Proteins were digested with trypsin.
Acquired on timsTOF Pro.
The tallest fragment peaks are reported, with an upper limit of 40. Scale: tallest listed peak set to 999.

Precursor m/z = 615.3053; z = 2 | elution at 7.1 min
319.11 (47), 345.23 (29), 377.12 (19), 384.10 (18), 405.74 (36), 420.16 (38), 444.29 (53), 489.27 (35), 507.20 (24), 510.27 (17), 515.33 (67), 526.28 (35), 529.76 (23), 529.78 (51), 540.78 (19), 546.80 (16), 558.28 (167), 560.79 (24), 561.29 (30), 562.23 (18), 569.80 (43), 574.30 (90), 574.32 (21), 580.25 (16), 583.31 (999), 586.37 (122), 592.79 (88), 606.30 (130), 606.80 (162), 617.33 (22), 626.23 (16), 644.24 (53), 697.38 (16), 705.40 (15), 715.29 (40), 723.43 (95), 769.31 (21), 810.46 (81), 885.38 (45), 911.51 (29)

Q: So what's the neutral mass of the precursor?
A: 1228.596 Da, which is the difference m/z − 1.00728 multiplied by 2.

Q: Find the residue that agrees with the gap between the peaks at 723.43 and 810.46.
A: Gap 87.03: serine (S), residue mass 87.03.

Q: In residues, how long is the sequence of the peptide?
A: It has 12 residues.

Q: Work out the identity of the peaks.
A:
y3	345.23
y4	444.29
y5	515.33
y6	586.37
y7	723.43
y8	810.46
y8++	405.74
y9	911.51
y10++	529.78
y11++	558.28
b3	319.11
b4	420.16
b6	644.24
b7	715.29
b9	885.38
y11-CH4SO++	526.28
b6-CH4SO	580.25
b6-H2O	626.23
precursor-CH4SO++	583.31
precursor-H2O++	606.30
precursor-NH3++	606.80

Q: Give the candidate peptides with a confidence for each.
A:
1) [Carbamidomethyl]-GGM[Oxidation]TSHAAVVAR | probable